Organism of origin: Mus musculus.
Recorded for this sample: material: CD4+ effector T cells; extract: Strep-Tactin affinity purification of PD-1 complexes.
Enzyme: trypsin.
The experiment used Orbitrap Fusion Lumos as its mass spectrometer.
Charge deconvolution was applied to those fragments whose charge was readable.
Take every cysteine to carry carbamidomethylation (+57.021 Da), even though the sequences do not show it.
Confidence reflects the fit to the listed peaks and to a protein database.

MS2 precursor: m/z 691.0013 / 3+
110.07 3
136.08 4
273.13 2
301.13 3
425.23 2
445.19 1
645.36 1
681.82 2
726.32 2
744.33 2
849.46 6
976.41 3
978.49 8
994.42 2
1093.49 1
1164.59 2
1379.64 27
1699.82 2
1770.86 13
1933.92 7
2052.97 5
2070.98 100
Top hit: HYAGDVTYSVEGFIDKNR
Reliability: 0.99
Mods: none | Molecular formula: C92H135N25O30 | Calculated mass: 2069.9807 Da | Matched intensity: 83% | Cleavages seen: 9 of 17 | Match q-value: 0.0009 | Neutral mass: 2069.982 Da | Order not fixed by the main ion series: G4-T7, G12-F13, I14-R18
Assigned peaks:
immonium H: 110.07
immonium Y: 136.08
a2: 273.13
b2: 301.13
y7++: 425.23
b8-H2O++: 445.19
y5: 645.36
b7-H2O: 726.32
b7: 744.33
y7: 849.46
b9-H2O: 976.41
y8: 978.49
b9: 994.42
b10: 1093.49
y10: 1164.59
y15: 1699.82
y16: 1770.86
y17: 1933.92
parent: 2070.98